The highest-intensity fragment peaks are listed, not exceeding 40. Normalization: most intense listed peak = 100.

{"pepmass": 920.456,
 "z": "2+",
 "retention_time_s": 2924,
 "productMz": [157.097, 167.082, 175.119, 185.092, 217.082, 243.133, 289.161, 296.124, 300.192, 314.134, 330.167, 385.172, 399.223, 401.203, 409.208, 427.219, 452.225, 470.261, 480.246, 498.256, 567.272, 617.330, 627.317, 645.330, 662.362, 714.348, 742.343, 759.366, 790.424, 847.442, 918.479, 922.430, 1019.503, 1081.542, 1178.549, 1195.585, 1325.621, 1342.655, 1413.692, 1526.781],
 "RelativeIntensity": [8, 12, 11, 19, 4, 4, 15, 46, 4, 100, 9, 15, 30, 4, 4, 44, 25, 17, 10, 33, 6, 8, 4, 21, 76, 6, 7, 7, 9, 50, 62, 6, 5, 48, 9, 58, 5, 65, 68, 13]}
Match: PSEIAFNYAGQPIYNR
Posterior probability: 0.99
PTMs: none; Calculated mass: 1838.8951 Da; Explained intensity: 96%; Species: Psylliodes chrysocephalus; Order not fixed by the main ion series: P1-S2, P12-I13
Peaks accounted for: 175.119 -> y1 | 289.161 -> y2 | 452.225 -> y3 | 662.362 -> y5 | 790.424 -> y6 | 847.442 -> y7 | 918.479 -> y8 | 1081.542 -> y9 | 1195.585 -> y10 | 1342.655 -> y11 | 1413.692 -> y12 | 1526.781 -> y13 | 185.092 -> b2 | 314.134 -> b3 | 427.219 -> b4 | 498.256 -> b5 | 645.330 -> b6 | 759.366 -> b7 | 922.430 -> b8 | 1178.549 -> b11 | 1325.621 -> y11-NH3 | 167.082 -> b2-H2O | 296.124 -> b3-H2O | 409.208 -> b4-H2O | 480.246 -> b5-H2O | 627.317 -> b6-H2O | 742.343 -> b7-NH3 | 157.097 -> a2 | 399.223 -> a4 | 470.261 -> a5 | 617.330 -> a6 | 217.082 -> int(SE) | 243.133 -> int(EI) | 330.167 -> int(SEI) | 401.203 -> int(SEIA)

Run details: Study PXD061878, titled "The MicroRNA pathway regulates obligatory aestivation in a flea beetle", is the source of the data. Organism of origin: Psylliodes chrysocephalus. Sample details: material: whole body, adult females (pool of 4). The digestion used trypsin. The mass spectrometer used was Q Exactive, with HCD as the fragmentation method.